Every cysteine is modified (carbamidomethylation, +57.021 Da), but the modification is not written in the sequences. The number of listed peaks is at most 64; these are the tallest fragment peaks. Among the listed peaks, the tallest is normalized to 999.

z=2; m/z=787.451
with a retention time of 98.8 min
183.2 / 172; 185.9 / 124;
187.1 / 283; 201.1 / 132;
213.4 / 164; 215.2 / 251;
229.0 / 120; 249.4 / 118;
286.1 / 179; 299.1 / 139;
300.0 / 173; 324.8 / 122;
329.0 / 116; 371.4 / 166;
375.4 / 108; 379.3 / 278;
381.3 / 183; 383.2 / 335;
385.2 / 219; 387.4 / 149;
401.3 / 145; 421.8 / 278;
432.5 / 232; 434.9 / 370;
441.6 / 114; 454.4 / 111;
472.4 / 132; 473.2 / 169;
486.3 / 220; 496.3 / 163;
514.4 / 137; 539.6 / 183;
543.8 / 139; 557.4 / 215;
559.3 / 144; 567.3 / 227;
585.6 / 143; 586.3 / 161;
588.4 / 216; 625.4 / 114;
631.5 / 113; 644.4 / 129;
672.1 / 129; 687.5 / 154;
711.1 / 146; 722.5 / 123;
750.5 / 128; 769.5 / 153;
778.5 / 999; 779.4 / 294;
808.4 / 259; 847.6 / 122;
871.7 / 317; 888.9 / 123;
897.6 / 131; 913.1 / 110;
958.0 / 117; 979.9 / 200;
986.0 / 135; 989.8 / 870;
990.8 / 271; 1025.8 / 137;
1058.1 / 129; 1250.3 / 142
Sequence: TLADLAPYLALGVTR
Assignment confidence: confident
Mods: none | Molecular formula: C72H120N18O21 | Calculated monoisotopic mass: 1572.8875 Da | Share of listed intensity explained: 34% | Measured neutral mass: 1572.887 Da | Residues the ladder does not order: T1-L2, P7-L11, V13-R15
Peaks accounted for: 215.2 b2, 286.1 b3, 375.4 y3, 383.2 b4-H2O, 401.3 b4, 432.5 y4, 496.3 b5-H2O, 514.4 b5, 557.4 a6, 567.3 b6-H2O, 585.6 b6, 778.5 p-H2O^2+, 989.8 y9, 990.8 y9 iso1

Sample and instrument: Material from Methylorubrum extorquens PA1 was analysed. The sample: strain: PA1; material: bacterial cells. The digest was prepared with trypsin. Acquisition: HCD on Orbitrap Fusion. MS2 resolution: low (0.5 m/z tolerance).